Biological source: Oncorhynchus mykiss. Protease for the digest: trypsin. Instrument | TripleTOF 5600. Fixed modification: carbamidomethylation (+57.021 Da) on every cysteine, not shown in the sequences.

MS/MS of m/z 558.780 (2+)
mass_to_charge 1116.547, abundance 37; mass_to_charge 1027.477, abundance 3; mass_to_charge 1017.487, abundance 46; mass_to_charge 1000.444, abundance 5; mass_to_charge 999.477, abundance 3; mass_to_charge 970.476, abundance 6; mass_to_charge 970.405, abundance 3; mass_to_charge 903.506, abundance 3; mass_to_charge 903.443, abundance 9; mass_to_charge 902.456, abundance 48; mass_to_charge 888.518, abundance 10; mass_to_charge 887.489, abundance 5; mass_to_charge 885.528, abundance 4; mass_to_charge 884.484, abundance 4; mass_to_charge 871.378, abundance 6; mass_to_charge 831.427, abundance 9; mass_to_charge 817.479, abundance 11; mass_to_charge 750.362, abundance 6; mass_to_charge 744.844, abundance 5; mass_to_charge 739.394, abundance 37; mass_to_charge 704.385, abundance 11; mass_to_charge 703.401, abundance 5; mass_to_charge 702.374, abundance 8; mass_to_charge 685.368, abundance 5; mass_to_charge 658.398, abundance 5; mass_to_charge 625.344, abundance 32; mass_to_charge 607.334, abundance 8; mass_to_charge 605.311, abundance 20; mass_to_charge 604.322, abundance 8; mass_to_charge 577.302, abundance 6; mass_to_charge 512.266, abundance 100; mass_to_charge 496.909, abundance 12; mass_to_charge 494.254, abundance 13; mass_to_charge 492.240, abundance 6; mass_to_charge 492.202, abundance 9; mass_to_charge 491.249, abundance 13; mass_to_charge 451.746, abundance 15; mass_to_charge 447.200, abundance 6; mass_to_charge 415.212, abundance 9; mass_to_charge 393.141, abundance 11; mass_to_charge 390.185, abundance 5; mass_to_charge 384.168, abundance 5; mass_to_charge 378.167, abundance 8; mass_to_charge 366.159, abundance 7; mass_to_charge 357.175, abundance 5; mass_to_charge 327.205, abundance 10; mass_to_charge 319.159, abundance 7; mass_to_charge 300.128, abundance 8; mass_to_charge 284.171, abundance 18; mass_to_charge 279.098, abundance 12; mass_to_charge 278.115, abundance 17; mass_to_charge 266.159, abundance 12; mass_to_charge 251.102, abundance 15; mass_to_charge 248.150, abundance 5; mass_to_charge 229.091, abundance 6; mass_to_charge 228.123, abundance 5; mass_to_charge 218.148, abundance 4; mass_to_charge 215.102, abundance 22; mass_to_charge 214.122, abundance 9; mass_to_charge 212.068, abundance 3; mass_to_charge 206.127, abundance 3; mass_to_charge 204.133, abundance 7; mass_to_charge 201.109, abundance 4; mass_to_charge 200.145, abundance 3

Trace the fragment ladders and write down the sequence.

The precursor has m/z 558.780 and charge 2+, which gives a neutral mass of 1115.545 Da.

y ladder, read from the C-terminal end, beginning with water plus a proton (19.018):
y2 284.171: +265.153 = tentatively H + K, order unknown
y3 415.212: +131.041 = M
y4 512.266: +97.054 = P
y5 625.344: +113.078 = L/I
y6 739.394: +114.050 = N
y7 902.456: +163.062 = Y
y8 1017.487: +115.031 = D
Final y -> MH+: 99.07 = V

b series, read from the N-terminus, beginning at a proton (1.007):
b2 215.102: +214.095 = tentatively D + V, order unknown
b3 378.167: +163.065 = Y
b4 492.202: +114.035 = N

These singly charged ions give only part of the sequence: VDYNLPM[265.153 Da]. Any L could be I.

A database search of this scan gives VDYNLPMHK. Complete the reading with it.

HK accounts for the 265.153 gap (calc. 265.154).
Total: 1115.543 Da calculated, 1115.545 Da from the precursor.

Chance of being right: 99%
Marked peaks:
y4+: 512.266
y7+: 902.456
y8+: 1017.487
p+: 1116.547
y6+: 739.394
y5+: 625.344
b2+: 215.102
y2+: 284.171
int YN: 278.115
int DY-CO: 251.102
y4-H2O+: 494.254
int DY: 279.098
int DYN: 393.141
y3+: 415.212
b4+: 492.202
b3+: 378.167
int PMH: 366.159
y8-NH3+: 1000.444
y8-H2O+: 999.477